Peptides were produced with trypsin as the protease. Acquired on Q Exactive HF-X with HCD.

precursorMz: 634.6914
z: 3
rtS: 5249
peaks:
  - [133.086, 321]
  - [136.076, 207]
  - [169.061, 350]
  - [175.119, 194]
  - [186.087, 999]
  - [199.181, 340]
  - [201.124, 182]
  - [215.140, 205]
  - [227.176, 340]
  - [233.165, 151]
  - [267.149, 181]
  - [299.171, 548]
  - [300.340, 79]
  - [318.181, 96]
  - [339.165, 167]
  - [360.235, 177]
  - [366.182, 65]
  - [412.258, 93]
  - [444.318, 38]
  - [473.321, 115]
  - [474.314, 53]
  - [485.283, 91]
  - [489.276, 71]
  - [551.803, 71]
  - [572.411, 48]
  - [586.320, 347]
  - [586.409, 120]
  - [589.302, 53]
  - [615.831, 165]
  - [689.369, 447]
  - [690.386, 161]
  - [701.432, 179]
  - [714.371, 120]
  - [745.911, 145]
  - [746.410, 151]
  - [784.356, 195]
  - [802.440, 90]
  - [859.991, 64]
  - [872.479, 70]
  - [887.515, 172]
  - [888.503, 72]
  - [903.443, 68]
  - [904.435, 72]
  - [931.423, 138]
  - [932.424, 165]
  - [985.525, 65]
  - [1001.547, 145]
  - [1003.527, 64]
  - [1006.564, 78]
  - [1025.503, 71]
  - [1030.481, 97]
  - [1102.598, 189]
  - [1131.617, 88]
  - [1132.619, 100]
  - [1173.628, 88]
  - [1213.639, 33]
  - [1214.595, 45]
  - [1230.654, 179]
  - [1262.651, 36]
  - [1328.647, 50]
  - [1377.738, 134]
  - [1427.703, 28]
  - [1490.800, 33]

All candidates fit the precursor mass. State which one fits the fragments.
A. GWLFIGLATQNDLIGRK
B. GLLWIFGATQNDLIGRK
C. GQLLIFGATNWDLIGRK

Option C.

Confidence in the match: 99%
Interpreted peaks: b2-NH3 (169.06), b2 (186.09), internal-LL-CO (199.18), internal-LL (227.18), b3 (299.17), internal-IFG (318.18), y3 (360.24), b4 (412.26), y4 (473.32), y9++ (551.80), y5 (586.41), y11++ (615.83), y12++ (689.37), y6 (701.43), y13++ (745.91), y13++ 13C (746.41), y14++ (802.44), y7 (887.52), y8 (1001.55), y9 (1102.60), y10 (1173.63), y11-NH3 (1213.64), y11 (1230.65), y12 (1377.74), y13 (1490.80)